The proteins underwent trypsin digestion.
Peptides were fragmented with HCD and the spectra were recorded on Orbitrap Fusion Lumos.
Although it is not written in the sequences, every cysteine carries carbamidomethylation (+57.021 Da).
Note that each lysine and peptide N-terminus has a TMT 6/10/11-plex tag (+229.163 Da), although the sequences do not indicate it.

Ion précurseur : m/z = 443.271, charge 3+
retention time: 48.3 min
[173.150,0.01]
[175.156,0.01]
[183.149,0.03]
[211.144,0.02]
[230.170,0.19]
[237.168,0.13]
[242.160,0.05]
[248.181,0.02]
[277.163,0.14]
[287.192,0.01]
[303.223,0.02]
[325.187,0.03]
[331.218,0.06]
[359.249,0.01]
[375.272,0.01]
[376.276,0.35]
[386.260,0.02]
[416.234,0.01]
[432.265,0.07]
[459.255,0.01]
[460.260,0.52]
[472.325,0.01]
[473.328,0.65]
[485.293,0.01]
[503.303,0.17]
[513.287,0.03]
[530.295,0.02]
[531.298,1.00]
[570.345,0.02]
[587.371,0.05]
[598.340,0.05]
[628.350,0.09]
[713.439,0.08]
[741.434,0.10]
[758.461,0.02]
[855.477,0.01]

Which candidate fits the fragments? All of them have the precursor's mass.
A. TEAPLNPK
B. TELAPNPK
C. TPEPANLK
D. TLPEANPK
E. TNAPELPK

Candidate A: TEAPLNPK. The matched b and y ions number 10 for A, 8 for B, 2 for C, 7 for D and 5 for E.

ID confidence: 0.99
Explained peaks: 376.276 [y1], 473.328 [y2], 237.168 [y2++], 587.371 [y3], 331.218 [b1], 460.260 [b2], 531.298 [b3], 628.350 [b4], 741.434 [b5], 855.477 [b6], 359.249 [y1-NH3], 570.345 [y3-NH3], 513.287 [b3-H2O], 303.223 [a1], 432.265 [a2], 503.303 [a3], 713.439 [a5], 183.149 [int(PL-CO)], 211.144 [int(PL)], 325.187 [int(PLN)], 230.170 [whole tag]